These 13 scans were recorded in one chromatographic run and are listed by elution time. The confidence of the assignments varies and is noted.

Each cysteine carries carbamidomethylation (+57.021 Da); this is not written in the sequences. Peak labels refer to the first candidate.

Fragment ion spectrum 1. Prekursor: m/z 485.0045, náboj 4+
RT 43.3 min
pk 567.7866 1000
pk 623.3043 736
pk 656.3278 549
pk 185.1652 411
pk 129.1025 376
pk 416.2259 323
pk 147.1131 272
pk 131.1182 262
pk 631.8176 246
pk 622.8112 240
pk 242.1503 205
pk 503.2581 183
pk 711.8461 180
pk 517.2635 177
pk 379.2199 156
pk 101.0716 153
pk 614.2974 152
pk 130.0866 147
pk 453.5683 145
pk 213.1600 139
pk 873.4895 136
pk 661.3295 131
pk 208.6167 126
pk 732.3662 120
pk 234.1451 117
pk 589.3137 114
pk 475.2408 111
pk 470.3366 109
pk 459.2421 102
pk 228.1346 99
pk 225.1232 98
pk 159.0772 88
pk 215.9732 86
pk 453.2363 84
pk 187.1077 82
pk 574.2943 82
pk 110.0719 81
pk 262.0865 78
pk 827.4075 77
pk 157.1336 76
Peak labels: y11++ = 656.3278 | a2 = 185.1652 | y1-H2O = 129.1025 | y1 = 147.1131 | y12-NH3++ = 711.8461 | imm(Q) = 101.0716 | y1-NH3 = 130.0866 | b2 = 213.1600 | y2 = 234.1451 | imm(H) = 110.0719 | y14++ = 827.4075
Peptide call: VLADVQPCHNNDKIVSK
ID confidence: fairly confident
Calculated monoisotopic mass: 1935.9836 Da
Bonds covered: 5 of 16
Order taken from the database: V1-L2, D4-Q6, P7-V15
Looks chimeric with: QVQHILASASPSGR (3+), giving b2 = 228.1346 | y4 = 416.2259 | y5 = 503.2581 | y6 = 574.2943 | y7 = 661.3295 | y8 = 732.3662

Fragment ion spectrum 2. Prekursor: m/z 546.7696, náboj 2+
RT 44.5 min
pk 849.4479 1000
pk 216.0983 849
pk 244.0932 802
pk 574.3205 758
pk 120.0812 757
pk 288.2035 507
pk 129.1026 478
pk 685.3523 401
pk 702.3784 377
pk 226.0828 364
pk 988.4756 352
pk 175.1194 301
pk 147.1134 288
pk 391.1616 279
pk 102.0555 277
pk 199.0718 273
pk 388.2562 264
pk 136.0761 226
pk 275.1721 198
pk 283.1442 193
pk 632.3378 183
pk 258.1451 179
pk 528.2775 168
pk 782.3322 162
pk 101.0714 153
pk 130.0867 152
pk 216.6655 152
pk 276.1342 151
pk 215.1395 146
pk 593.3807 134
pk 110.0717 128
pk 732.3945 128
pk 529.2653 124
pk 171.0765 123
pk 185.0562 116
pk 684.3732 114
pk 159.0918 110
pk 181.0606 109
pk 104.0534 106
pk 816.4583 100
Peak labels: y7 = 849.4479 | a2 = 216.0983 | b2 = 244.0932 | y5 = 574.3205 | imm(F) = 120.0812 | y1-H2O = 129.1026 | y6-NH3 = 685.3523 | y6 = 702.3784 | b2-H2O = 226.0828 | y1 = 147.1134 | b3 = 391.1616 | imm(E) = 102.0555 | y3 = 388.2562 | y2 = 275.1721 | y2-NH3 = 258.1451 | imm(Q) = 101.0714 | y1-NH3 = 130.0867 | int(FQ) = 276.1342 | y6-H2O = 684.3732
Peptide call: NEFQGELQK
ID confidence: confident
Calculated monoisotopic mass: 1091.5247 Da
Bonds covered: 6 of 8
Order taken from the database: N1-E2, G5-E6

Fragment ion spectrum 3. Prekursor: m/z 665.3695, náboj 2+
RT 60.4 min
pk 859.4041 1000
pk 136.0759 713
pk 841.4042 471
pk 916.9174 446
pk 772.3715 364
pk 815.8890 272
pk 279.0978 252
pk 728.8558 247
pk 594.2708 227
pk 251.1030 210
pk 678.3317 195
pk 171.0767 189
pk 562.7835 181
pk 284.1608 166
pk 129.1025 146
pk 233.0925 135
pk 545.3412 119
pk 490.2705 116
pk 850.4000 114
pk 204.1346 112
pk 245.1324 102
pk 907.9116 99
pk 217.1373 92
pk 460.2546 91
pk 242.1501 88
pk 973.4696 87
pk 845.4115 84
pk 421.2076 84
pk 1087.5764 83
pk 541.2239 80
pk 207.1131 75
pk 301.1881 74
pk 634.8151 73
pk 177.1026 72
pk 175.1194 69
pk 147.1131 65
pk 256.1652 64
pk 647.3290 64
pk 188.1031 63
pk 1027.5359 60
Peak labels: y1-H2O = 129.1025 | y2 = 204.1346 | y6++ = 301.1881 | y1 = 147.1131 | b9 = 1027.5359
Peptide call: RLCIEGNIAVGK
ID confidence: fairly confident
Calculated monoisotopic mass: 1328.7235 Da
Bonds covered: 4 of 11
Order taken from the database: R1-G6, N7-A9

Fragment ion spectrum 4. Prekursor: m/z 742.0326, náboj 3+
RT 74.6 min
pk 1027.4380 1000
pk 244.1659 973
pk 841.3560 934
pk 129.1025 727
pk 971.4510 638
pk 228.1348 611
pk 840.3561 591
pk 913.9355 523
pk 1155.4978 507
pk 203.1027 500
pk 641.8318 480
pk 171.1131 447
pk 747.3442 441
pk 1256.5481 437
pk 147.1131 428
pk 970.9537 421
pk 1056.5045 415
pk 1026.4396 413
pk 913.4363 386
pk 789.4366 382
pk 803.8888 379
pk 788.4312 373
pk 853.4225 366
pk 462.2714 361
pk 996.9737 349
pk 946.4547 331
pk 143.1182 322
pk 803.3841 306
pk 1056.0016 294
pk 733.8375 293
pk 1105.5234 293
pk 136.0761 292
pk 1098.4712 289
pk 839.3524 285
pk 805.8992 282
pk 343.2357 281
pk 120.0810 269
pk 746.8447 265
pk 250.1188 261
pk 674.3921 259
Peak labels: y2 = 244.1659 | b8-H2O = 841.3560 | y1-H2O = 129.1025 | y16++ iso1 = 971.4510 | y15++ iso1 = 913.9355 | b2 = 171.1131 | y1 = 147.1131 | y16++ = 970.9537 | y18++ iso1 = 1056.5045 | y15++ = 913.4363 | a2 = 143.1182 | y18++ = 1056.0016 | imm(Y) = 136.0761 | y3 = 343.2357
Peptide call: LGLDSEEDYYTPQRVDVPK
ID confidence: fairly confident
Calculated monoisotopic mass: 2223.0695 Da
Bonds covered: 7 of 18
Order taken from the database: S5-D16

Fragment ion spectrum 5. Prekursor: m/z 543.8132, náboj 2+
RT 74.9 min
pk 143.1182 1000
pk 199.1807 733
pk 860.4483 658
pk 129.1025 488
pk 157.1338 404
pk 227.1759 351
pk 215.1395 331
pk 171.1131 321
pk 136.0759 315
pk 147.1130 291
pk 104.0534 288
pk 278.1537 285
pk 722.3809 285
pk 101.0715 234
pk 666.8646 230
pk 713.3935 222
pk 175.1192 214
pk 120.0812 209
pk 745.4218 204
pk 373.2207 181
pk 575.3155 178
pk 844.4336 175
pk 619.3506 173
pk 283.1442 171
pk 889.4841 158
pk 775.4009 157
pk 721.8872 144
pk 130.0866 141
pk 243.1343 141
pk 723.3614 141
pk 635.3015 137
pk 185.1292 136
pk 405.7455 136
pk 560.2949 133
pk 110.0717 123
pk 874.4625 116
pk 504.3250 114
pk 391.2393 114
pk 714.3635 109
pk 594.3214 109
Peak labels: a2 = 199.1807 | y8 = 860.4483 | b2 = 227.1759 | y1 = 175.1192 | y7 = 745.4218 | y5 = 575.3155
Peptide call: LLDGLEVTAR
ID confidence: fairly confident
Calculated monoisotopic mass: 1085.6081 Da
Bonds covered: 4 of 9
Order taken from the database: G4-L5, E6-A9
Looks chimeric with: AVQSLDKNGVDLLMK (3+), giving y1 = 147.1130 | b2 = 171.1131 | y2 = 278.1537 | y3 = 391.2393 | y4 = 504.3250 | y5 = 619.3506 | y8 = 889.4841

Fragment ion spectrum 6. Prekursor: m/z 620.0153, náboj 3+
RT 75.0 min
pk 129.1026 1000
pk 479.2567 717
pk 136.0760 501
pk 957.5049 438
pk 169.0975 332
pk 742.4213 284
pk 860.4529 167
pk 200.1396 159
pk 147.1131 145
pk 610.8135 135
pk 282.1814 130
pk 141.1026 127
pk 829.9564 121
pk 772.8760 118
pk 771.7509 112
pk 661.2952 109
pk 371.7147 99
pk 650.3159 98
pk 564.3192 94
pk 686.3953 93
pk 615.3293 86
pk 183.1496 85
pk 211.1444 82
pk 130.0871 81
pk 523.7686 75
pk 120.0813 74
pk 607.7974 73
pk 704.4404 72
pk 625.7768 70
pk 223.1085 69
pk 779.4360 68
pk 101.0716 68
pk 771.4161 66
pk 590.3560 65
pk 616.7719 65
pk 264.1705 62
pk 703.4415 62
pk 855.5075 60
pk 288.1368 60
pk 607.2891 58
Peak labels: y7 = 742.4213 | b2 = 200.1396 | y15++ = 829.9564 | y7++ = 371.7147 | y13++ = 686.3953 | y14++ = 779.4360 | y8 = 855.5075
Peptide call: AKTWMVGTKLPNSVLGR
ID confidence: fairly confident
Calculated monoisotopic mass: 1857.0295 Da
Bonds covered: 5 of 16
Order taken from the database: A1-K2, M5-K9, P11-R17

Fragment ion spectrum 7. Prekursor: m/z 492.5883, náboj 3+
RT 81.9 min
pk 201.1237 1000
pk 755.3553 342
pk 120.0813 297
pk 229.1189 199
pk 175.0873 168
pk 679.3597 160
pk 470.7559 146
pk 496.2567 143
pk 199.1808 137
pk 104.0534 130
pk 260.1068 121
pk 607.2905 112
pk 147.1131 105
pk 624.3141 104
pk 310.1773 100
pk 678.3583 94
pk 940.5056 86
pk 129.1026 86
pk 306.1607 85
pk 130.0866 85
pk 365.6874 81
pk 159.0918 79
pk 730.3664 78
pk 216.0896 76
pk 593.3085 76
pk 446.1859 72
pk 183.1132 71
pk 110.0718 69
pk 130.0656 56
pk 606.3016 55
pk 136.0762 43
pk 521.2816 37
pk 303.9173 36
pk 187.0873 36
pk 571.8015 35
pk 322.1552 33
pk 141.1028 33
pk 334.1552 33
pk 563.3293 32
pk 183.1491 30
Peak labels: imm(F) = 120.0813 | y8++ = 470.7559 | imm(M) = 104.0534 | y8 = 940.5056 | y2 = 306.1607 | y6++ = 365.6874 | imm(W) = 159.0918 | y6 = 730.3664 | y5 = 593.3085 | imm(H) = 110.0718 | y9++ = 521.2816 | y10++ = 571.8015 | b2 = 334.1552
Peptide call: FWTTPLHSISMR
ID confidence: confident
Calculated monoisotopic mass: 1474.7391 Da
Bonds covered: 6 of 11
Order taken from the database: F1-W2, P5-L6, S8-S10, M11-R12

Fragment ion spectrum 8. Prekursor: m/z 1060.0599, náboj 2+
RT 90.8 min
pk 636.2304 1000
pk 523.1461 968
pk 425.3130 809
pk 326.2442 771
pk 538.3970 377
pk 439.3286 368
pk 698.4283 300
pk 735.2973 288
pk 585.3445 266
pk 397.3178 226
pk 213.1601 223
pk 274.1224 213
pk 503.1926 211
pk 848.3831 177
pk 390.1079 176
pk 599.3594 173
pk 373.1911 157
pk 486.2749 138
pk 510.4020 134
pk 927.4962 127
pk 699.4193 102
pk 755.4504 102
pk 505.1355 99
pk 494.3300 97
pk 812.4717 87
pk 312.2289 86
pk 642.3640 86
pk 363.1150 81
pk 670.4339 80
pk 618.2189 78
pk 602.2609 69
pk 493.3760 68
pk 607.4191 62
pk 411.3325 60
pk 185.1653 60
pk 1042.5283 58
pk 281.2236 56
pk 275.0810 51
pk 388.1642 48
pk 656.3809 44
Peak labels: none made
Peptide call: AKVVNVEIVEEPMSYIGGGK
ID confidence: tentative

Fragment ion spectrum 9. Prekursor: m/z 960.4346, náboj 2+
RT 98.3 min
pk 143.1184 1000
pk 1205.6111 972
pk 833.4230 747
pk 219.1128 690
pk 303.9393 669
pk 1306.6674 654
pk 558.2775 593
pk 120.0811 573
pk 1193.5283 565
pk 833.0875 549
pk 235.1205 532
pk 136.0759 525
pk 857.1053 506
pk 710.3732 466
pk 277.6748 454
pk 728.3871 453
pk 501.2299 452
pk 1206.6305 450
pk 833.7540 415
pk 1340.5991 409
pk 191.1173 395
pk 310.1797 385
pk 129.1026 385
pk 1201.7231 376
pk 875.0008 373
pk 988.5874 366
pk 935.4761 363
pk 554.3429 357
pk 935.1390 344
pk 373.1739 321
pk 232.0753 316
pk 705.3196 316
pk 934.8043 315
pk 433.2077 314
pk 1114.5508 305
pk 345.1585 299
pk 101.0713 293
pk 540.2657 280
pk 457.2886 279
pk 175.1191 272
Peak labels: b2 = 219.1128 | imm(F) = 120.0811 | y9 = 1193.5283 | imm(Y) = 136.0759 | y10 = 1340.5991 | a2 = 191.1173 | y2 = 310.1797 | y1-H2O = 129.1026 | y5 = 705.3196 | b4 = 433.2077 | imm(Q) = 101.0713
Peptide call: AFVDFFSQCLHEEYK
ID confidence: fairly confident
Calculated monoisotopic mass: 1918.8560 Da
Bonds covered: 6 of 14
Order taken from the database: A1-F2, V3-D4, S7-L10, H11-E13, Y14-K15

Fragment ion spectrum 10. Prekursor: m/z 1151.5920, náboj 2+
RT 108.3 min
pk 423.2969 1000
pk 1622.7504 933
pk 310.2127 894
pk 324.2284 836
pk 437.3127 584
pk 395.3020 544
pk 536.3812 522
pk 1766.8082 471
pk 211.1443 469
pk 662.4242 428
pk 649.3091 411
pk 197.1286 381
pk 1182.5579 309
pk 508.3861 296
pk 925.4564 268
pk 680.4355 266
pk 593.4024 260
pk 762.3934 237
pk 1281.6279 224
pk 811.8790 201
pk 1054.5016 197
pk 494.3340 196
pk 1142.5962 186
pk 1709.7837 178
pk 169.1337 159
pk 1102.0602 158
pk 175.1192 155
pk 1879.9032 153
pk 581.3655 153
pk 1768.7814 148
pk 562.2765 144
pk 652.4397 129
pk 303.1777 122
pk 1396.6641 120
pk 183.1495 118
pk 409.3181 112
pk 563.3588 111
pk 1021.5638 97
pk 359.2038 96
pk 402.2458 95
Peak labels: b4 = 423.2969 | y13 = 1622.7504 | b3 = 310.2127 | int(PLI) = 324.2284 | int(PLIL) = 437.3127 | a4 = 395.3020 | b5 = 536.3812 | y15 = 1766.8082 | int(PL) = 211.1443 | b7-H2O = 662.4242 | y5 = 649.3091 | b2 = 197.1286 | y9 = 1182.5579 | a5 = 508.3861 | y7 = 925.4564 | b7 = 680.4355 | b6 = 593.4024 | y6 = 762.3934 | y10 = 1281.6279 | y13++ = 811.8790 | y8 = 1054.5016 | int(PLILG) = 494.3340 | precursor-H2O++ = 1142.5962 | y14 = 1709.7837 | a2 = 169.1337 | y19++ = 1102.0602 | y1 = 175.1192 | y16 = 1879.9032 | int(PLILGS) = 581.3655 | y4 = 562.2765 | a7 = 652.4397 | y2 = 303.1777 | y11 = 1396.6641 | int(PL-CO) = 183.1495 | b10 = 1021.5638 | y3 = 402.2458
Peptide call: VPLILGSPEDVQEYLSCVQR
ID confidence: confident
Calculated monoisotopic mass: 2301.1675 Da
Bonds covered: 18 of 19
Order taken from the database: P8-E9

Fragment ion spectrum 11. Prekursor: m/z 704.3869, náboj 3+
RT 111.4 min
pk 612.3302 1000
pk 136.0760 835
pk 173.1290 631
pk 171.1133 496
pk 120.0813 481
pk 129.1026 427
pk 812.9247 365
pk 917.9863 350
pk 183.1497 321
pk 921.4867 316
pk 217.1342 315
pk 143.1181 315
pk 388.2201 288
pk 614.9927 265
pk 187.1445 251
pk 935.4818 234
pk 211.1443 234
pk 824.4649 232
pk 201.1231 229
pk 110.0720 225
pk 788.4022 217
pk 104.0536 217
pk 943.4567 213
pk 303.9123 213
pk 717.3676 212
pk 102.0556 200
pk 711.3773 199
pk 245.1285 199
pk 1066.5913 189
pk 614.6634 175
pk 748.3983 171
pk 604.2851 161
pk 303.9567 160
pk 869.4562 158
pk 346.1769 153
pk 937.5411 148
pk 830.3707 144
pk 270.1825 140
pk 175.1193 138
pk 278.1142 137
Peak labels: b2 = 171.1133 | imm(F) = 120.0813 | y1-H2O = 129.1026 | y16++ = 921.4867 | a2 = 143.1181 | y16+++ iso1 = 614.9927 | y7 = 824.4649 | y2-NH3 = 201.1231 | imm(H) = 110.0720 | imm(E) = 102.0556 | y6 = 711.3773 | y9 = 1066.5913 | y16+++ = 614.6634 | int(PFT) = 346.1769 | y8 = 937.5411 | b3 = 270.1825
Peptide call: GLVPFTTESLELIENHIAK
ID confidence: fairly confident
Calculated monoisotopic mass: 2110.1310 Da
Bonds covered: 6 of 18
Order taken from the database: G1-L2, P4-L10, E14-K19
Looks chimeric with: MIHGYPMIYAFALNWER (3+), giving y1 = 175.1193 | y4 = 604.2851 | y5 = 717.3676 | y6 = 788.4022 | b7 = 830.3707 | y7 = 935.4818 | b8 = 943.4567

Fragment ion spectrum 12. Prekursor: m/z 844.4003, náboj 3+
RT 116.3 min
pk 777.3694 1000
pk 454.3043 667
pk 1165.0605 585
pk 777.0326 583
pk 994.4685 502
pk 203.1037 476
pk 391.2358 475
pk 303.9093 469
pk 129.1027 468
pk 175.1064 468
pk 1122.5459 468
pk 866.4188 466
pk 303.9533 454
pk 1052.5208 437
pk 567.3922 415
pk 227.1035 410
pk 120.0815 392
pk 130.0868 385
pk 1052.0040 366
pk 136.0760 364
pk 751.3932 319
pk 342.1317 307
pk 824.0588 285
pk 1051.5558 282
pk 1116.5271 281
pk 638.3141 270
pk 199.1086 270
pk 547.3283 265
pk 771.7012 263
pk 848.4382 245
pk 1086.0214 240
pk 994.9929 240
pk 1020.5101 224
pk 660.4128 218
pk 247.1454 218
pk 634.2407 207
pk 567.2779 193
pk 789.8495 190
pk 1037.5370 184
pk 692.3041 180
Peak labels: y20+++ iso1 = 777.3694 | y20++ = 1165.0605 | y20+++ = 777.0326 | y8 = 994.4685 | b2 = 203.1037 | a2 = 175.1064 | y10 = 1122.5459 | y7 = 866.4188 | imm(F) = 120.0815 | y18++ = 1052.0040 | imm(Y) = 136.0760 | y6 = 751.3932 | int(PED) = 342.1317 | y19++ = 1116.5271 | y5 = 638.3141 | y15++ = 848.4382 | int(PEDYE) = 634.2407 | y4 = 567.2779
Peptide call: TTPEDYEKLGFQGAQDLANMFR
ID confidence: fairly confident
Calculated monoisotopic mass: 2530.1798 Da
Bonds covered: 10 of 21
Order taken from the database: D5-E7, K8-Q12, G13-A14, N19-R22

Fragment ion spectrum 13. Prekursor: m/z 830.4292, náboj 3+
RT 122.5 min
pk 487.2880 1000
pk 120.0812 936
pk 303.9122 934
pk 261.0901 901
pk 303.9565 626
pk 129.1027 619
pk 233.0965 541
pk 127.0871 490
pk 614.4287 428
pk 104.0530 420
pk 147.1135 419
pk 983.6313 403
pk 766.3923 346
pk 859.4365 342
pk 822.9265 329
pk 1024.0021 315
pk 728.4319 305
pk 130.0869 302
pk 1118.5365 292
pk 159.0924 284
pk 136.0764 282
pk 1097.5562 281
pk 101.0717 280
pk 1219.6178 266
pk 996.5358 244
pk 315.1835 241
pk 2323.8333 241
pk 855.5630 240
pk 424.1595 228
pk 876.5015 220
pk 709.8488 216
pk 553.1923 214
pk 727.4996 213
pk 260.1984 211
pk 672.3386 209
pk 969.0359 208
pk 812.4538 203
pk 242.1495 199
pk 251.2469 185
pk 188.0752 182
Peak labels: b2 = 261.0901 | y1-H2O = 129.1027 | a2 = 233.0965 | y5 = 614.4287 | imm(M) = 104.0530 | y1 = 147.1135 | y8 = 983.6313 | y1-NH3 = 130.0869 | imm(W) = 159.0924 | imm(Y) = 136.0764 | imm(Q) = 101.0717 | y7 = 855.5630 | b3 = 424.1595 | b4 = 553.1923 | y6 = 727.4996 | y2 = 260.1984 | y16++ = 969.0359
Peptide call: MEYEWKPDEQGLQQILQLLK
ID confidence: fairly confident
Calculated monoisotopic mass: 2488.2672 Da
Bonds covered: 9 of 19
Order taken from the database: M1-E2, W5-L12, L16-L18

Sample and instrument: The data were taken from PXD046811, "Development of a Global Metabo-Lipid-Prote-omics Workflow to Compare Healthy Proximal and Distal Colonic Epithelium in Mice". This one is from Mus musculus. Conditions of this sample: genotype: wild type; health: healthy. The digesting enzyme was trypsin. Acquisition details: instrument Q Exactive HF-X, fragmentation HCD.